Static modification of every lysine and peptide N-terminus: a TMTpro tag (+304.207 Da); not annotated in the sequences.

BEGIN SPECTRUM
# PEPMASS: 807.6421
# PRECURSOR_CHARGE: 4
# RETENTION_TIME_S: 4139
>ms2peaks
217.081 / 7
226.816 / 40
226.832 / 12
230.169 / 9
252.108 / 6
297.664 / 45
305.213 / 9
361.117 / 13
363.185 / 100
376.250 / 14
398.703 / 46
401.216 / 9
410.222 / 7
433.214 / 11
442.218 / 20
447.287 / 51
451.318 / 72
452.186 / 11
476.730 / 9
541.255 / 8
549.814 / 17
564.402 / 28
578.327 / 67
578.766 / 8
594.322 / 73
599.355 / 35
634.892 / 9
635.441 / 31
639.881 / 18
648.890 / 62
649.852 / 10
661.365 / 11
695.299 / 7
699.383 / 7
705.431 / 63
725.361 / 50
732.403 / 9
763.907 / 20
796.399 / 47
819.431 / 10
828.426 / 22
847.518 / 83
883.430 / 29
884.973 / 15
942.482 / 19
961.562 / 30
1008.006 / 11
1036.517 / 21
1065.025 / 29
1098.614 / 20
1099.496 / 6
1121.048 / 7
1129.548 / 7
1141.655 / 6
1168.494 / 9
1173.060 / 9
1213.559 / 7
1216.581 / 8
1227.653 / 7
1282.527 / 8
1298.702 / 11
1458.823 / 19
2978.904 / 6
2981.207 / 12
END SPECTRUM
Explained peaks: y5+ (847.518) | b3+ (594.322) | y1+ (451.318) | b2+ (447.287) | b4+ (725.361) | b5+ (796.399) | y3+ (635.441) | y6+ (961.562) | b6+ (883.430) | y17++ (1065.025) | y2+ (564.402) | y12++ (828.426) | y16++ (1036.517) | y7+ (1098.614) | y11++ (763.907) | y14++ (942.482) | y7++ (549.814) | y13++ (884.973) | b1+ (376.250) | internal GGMD (361.117) | internal AEHN (452.186) | y15++ (1008.006) | b4-CH4SO+ (661.365) | y9+ (1298.702) | y9++ (649.852) | y12-H2O++ (819.431) | y19++ (1173.060) | whole tag (305.213) | b5-CH4SO+ (732.403) | y20++ (1216.581) | y18++ (1129.548) | y10++ (699.383) | internal SE (217.081) | b10+ (1213.559) | y8+ (1227.653) | b8+ (1099.496) | internal HN (252.108)
Proposed peptide: AAM[Oxidation]MASSEGGMDIEEVAEHNPDAIK
Match confidence: likely
Also possible: AAMM[Oxidation]ASSEGGMDIEEVAEHNPDAIK - unlikely
Positional isomers that this scan does not fully resolve.
Protein match: Succinate--CoA ligase [ADP-forming] subunit beta (sucC, Q6MGW1)
Organism: Bdellovibrio bacteriovorus
Observed mass: 3226.539 Da

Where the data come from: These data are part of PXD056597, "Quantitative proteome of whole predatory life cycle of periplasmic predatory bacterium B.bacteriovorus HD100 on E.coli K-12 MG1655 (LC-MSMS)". The sample originates from Bdellovibrio bacteriovorus HD100. Enzyme used for proteolysis: trypsin. Data acquired on Orbitrap Fusion Lumos.